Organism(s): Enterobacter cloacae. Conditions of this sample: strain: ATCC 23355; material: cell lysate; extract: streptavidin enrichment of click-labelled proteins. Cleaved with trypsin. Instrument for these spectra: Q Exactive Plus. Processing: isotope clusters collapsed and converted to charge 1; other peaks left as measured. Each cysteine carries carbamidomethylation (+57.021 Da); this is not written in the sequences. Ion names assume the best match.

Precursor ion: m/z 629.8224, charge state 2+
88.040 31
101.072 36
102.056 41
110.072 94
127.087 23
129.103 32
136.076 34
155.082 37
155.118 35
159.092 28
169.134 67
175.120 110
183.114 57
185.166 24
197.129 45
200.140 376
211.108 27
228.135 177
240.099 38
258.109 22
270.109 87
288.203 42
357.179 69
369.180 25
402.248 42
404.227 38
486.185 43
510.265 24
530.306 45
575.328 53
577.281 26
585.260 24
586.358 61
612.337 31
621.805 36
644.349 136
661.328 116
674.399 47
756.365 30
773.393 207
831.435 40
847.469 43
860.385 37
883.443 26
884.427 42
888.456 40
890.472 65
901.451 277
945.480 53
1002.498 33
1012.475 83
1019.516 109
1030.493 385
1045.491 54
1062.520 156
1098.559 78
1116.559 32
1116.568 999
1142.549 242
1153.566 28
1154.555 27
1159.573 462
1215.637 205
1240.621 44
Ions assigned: 175.12 = y1; 404.23 = y3; 575.33 = y4; 674.40 = y5; 890.47 = y7; 1062.52 = y9; 1159.57 = y10; 197.13 = b2; 369.18 = b4; 1045.49 = y9-17; 1142.55 = y10-17; 169.13 = a2; 270.11 = internal-PGD; 486.19 = internal-PGDSE; 88.04 = immonium D; 101.07 = immonium Q; 102.06 = immonium E
Best candidate: VPGDSEVK(carb)QTR
ID confidence: 90%
Modified residues: carbamylation on K8
Intensity explained: 26%
Cleavages seen: 7 of 10
Species: Enterobacter cloacae
Neutral mass: 1257.630 Da
Order not fixed by the main ion series: G3-D4, S5-E6, Q9-T10